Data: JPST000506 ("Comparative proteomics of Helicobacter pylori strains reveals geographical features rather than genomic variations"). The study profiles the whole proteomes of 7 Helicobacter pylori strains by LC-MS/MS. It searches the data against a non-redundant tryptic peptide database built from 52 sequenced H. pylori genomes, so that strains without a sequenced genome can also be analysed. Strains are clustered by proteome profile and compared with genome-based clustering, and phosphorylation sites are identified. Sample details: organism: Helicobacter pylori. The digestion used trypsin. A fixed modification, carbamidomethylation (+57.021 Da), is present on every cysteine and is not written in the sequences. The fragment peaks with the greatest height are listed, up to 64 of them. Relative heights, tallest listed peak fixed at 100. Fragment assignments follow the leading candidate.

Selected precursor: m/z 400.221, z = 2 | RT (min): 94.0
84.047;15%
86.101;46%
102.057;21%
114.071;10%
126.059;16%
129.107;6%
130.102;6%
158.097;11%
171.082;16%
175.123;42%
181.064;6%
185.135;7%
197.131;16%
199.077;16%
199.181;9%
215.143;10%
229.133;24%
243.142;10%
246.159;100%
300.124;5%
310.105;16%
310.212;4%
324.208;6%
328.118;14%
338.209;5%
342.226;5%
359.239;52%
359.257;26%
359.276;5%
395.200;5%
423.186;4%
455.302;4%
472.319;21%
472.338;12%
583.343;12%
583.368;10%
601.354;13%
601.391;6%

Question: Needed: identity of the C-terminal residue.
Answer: The residue is arginine (R).

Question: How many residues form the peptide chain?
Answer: It contains 7 residues.

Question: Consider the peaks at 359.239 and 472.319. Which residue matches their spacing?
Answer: With a residue mass of 113.084, leucine or isoleucine (L/I) matches the gap of 113.080.

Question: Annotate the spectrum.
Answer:
  246.16 y2 +AR
  359.24 y3 +L
  472.32 y4 +L
  328.12 b3 +[-17.0265]-QSE
  229.13 y2-NH3
  455.30 y4-NH3
  310.11 b3-H2O
  423.19 b4-H2O
  300.12 a3

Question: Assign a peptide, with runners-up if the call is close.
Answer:
1) [-17.0265]-QSELLAR 95%

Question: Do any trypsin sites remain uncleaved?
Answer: Missed sites: 0.

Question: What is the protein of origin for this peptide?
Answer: Putative Outer membrane protein (A0A6F8EKS1, Helicobacter pylori), residues 446 to 452 (shared; other genes: 26).

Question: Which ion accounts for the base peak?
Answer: The ion y2 accounts for m/z 246.159: the last 2 residues (AR), charge 1+.

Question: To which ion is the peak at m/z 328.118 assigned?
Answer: It is b3 at m/z 328.118: the first 3 residues (QSE), charge 1+.